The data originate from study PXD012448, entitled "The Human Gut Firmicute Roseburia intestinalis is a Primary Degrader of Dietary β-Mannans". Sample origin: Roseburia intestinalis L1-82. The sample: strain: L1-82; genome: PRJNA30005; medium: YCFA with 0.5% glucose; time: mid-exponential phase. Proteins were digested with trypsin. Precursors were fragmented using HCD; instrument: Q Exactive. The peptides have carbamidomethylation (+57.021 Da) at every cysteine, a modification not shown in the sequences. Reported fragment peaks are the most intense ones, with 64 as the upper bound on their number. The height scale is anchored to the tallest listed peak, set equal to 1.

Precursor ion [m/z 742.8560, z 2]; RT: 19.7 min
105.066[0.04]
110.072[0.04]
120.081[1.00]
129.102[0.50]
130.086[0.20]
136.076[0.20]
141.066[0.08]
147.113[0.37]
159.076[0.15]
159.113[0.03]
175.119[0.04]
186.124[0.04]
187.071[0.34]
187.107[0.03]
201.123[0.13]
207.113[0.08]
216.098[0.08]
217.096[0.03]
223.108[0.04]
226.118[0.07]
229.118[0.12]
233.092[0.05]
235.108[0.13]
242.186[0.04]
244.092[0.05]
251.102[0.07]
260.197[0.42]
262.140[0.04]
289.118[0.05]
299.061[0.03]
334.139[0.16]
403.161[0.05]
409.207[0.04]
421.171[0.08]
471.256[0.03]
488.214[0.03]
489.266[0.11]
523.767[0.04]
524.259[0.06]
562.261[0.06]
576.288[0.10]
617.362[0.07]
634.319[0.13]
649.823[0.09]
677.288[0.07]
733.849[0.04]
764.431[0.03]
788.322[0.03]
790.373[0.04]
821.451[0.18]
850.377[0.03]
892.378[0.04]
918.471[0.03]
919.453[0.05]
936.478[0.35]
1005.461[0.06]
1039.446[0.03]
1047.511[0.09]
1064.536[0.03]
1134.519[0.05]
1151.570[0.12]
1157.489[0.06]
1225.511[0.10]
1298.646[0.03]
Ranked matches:
  GEFSQN(deam)GFKNDLK (secure)
PTMs: deamidation on N6 | Chemical formula: C65H97N17O23 | Precursor error: +2.1 ppm | Intensity explained: 78% | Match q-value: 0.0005 | Precursor neutral mass: 1483.697 Da
Fragment annotation:
ion	m/z
imm(F)	120.081
y1-H2O	129.102
y1-NH3	130.086
y1	147.113
a2	159.076
b2	187.071
int DL-CO	201.123
int FS-CO	207.113
int SQ	216.098
int FS-H2O	217.096
int DL	229.118
int FS	235.108
y2-H2O	242.186
int QN(deam)	244.092
y2	260.197
b3	334.139
b4-H2O	403.161
b4	421.171
y4-H2O	471.256
y4	489.266
y9-H2O²⁺	523.767
y9-NH3²⁺	524.259
y10²⁺	576.288
y5	617.362
y11²⁺	649.823
parent-H2O²⁺	733.849
y6	764.431
y7	821.451
y8-H2O	918.471
y8-NH3	919.453
y8	936.478
y9-NH3	1047.511
y9	1064.536
y10	1151.570
b11	1225.511
y11	1298.646